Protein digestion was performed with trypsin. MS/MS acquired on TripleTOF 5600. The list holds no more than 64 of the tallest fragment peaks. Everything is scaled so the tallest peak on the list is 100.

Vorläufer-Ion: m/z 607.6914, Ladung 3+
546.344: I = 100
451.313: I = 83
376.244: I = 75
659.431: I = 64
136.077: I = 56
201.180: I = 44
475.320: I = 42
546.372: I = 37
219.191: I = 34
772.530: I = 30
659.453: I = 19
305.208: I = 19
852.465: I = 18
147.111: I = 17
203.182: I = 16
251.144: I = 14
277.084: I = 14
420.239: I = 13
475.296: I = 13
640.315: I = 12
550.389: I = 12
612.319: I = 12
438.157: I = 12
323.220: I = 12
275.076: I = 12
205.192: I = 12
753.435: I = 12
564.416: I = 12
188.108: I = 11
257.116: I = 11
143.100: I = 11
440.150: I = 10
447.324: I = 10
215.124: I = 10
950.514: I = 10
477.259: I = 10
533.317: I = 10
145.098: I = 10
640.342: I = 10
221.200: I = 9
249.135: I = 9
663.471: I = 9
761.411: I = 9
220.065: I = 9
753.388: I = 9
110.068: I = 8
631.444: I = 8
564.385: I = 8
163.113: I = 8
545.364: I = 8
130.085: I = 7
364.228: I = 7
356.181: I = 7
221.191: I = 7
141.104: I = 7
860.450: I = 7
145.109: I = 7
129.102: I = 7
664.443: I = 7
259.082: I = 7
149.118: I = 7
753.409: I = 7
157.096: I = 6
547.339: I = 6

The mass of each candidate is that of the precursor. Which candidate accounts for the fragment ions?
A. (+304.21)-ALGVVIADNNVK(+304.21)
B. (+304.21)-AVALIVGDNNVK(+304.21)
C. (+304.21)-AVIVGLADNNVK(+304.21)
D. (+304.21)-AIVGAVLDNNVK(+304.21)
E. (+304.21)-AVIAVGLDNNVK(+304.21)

B = (+304.21)-AVALIVGDNNVK(+304.21). How many b and y ions match? 4 for A, 8 for B, 4 for C, 3 for D and 5 for E.

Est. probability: 99%
Fragment assignments: {"305.208": "whole tag", "376.244": "b1", "447.324": "a2", "451.313": "y1", "475.320": "b2", "546.344": "b3", "550.389": "y2", "659.431": "b4", "772.530": "b5", "950.514": "y6"}